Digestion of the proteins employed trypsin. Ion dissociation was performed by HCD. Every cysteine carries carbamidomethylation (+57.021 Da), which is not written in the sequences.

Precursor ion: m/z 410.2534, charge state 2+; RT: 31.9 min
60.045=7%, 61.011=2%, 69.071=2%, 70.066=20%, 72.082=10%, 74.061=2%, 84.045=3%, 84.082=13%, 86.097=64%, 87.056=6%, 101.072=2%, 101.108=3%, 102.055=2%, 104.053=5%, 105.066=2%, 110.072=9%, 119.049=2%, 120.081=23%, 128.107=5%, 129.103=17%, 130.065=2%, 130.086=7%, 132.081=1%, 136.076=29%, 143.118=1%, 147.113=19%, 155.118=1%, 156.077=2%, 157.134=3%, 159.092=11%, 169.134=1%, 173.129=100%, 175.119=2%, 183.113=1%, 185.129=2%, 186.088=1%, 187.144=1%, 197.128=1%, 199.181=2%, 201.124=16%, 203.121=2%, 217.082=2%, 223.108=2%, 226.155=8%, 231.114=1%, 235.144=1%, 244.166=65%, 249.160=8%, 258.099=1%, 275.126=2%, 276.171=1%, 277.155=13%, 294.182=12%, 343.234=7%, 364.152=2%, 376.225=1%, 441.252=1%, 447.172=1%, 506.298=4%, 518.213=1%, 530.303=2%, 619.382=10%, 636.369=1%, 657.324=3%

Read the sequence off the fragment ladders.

The precursor ion at m/z 410.2534 carries charge 2+, so its neutral mass is 818.492 Da.

Stepping through the y ions from the C-terminus, beginning from water plus a proton (19.018):
y1 147.113: +128.095 = K
y2 244.166: +97.053 = P
y3 343.234: +99.068 = V
y4 506.298: +163.064 = Y
y5 619.382: +113.084 = L/I
Difference between MH+ and the last y ion: 200.12 = possibly L/I + S, or T + V

These singly charged ions give only part of the sequence: <200.12>LYVPK. Mass does not tell L from I, so L stands for either.

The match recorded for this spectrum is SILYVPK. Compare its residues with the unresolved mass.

SI accounts for the 200.12 gap (calc. 200.116).
The peptide's calculated mass is 818.490 Da.

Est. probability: 0.99
Matched peaks: 60.045 -> a1; 70.066 -> P immonium; 72.082 -> V immonium; 84.082 -> K-NH3 immonium; 86.097 -> L/I immonium; 101.108 -> K immonium; 129.103 -> y1-H2O; 130.086 -> y1-NH3; 136.076 -> Y immonium; 147.113 -> y1; 169.134 -> int(VP-CO); 173.129 -> a2; 183.113 -> b2-H2O; 197.128 -> int(VP); 201.124 -> b2; 226.155 -> y2-H2O; 244.166 -> y2; 249.160 -> int(LY-CO); 277.155 -> int(LY); 343.234 -> y3; 376.225 -> int(LYV); 506.298 -> y4; 619.382 -> y5